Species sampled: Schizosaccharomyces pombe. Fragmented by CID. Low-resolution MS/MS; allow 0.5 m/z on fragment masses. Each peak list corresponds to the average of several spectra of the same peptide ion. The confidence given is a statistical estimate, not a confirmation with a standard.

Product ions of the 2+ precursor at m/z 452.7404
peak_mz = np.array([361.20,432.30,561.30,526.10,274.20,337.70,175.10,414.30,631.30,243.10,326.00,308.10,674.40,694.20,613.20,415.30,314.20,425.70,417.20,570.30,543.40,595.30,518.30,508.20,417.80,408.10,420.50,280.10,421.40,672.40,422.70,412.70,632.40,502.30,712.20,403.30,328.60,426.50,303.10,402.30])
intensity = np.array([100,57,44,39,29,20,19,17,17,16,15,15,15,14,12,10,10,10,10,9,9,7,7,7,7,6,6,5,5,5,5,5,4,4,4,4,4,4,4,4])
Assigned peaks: 175.10 y1; 274.20 y2; 361.20 y3; 432.30 y4; 561.30 y5; 674.40 y6; 337.70 y6++; 631.30 b6; 414.30 y4-H2O; 613.20 b6-H2O; 632.40 b6 isotope
Candidate: ETLEASVR
Reliability: 99%
PTMs: none | Chemical formula: C37H65N11O15 | Calculated monoisotopic mass: 903.4662 Da | Matched intensity: 57% | Organism: Schizosaccharomyces pombe